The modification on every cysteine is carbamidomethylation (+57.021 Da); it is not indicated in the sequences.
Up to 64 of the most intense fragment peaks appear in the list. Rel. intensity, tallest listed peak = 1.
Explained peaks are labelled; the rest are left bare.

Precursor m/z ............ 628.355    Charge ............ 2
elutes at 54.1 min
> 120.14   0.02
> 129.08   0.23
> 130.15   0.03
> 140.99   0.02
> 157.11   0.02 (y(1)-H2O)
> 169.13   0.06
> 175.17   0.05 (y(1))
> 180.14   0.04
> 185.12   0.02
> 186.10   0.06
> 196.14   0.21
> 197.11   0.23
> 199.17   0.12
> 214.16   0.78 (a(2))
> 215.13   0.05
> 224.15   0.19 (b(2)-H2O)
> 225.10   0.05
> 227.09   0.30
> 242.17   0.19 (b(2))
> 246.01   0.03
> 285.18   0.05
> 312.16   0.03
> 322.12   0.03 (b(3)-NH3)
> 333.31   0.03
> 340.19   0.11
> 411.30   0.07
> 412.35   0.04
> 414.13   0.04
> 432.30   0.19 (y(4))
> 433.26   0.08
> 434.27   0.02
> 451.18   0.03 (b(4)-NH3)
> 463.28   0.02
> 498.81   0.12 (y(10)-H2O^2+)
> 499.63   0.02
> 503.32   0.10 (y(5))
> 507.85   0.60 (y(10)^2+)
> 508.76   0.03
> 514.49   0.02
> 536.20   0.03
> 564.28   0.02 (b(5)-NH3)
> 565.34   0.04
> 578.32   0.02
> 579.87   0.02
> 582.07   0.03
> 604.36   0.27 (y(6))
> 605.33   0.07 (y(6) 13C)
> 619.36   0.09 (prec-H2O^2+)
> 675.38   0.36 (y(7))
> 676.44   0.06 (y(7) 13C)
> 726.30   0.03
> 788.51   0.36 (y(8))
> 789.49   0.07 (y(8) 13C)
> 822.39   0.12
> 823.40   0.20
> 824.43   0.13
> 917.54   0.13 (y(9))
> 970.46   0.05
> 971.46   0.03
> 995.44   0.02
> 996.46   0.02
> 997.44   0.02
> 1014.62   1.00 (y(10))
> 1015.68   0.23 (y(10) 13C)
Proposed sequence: QIPELATASVAR 0.99
Molecular formula: C54H94N16O18; Cleavages seen: 8 of 11; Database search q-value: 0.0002; From protein: Histidinol dehydrogenase (hisD, A0ABU5LTL7); Location: 287-298; Residues the ladder does not order: Q1-I2, S9-A11

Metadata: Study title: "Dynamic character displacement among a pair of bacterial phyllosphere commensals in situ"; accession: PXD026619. Species listed for the study: Rhizobium sp. Leaf68 and Sphingomonas sp. Leaf257. The proteins underwent trypsin digestion. Setup: Orbitrap Fusion, HCD. Low-resolution MS/MS; allow 0.5 m/z on fragment masses.